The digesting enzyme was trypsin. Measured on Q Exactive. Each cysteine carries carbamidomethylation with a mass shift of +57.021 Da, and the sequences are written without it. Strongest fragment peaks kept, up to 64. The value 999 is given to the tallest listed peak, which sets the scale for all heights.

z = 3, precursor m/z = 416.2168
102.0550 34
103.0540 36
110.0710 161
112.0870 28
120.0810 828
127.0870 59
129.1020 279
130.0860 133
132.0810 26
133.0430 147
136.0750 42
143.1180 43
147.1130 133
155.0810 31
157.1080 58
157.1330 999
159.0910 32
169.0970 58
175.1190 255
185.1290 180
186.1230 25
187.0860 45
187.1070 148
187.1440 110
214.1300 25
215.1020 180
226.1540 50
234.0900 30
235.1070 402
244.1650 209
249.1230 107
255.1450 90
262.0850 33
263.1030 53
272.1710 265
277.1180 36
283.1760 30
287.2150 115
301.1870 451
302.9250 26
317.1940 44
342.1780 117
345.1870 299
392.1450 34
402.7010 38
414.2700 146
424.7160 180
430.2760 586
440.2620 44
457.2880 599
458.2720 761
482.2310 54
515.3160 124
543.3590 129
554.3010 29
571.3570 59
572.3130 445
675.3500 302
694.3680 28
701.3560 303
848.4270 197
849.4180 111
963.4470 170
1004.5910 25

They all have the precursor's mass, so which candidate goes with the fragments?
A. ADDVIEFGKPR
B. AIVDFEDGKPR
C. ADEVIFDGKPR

AIVDFEDGKPR, listed as B.

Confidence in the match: secure
What each peak is: 102.0550 -> E immonium, 112.0870 -> R-17 immonium, 120.0810 -> F immonium, 157.1080 -> y1-18, 157.1330 -> a2, 175.1190 -> y1, 185.1290 -> b2, 186.1230 -> int GK, 187.1070 -> int VD-28, 215.1020 -> int VD, 226.1540 -> int KP, 235.1070 -> int DF-28, 249.1230 -> int FE-28, 255.1450 -> y2-17, 263.1030 -> int DF, 272.1710 -> y2, 277.1180 -> int FE, 283.1760 -> int GKP, 342.1780 -> y6-18^2, 392.1450 -> int DFE, 424.7160 -> y7^2, 440.2620 -> y4-17, 457.2880 -> y4, 482.2310 -> y8^2, 554.3010 -> y5-18, 572.3130 -> y5, 701.3560 -> y6, 848.4270 -> y7, 963.4470 -> y8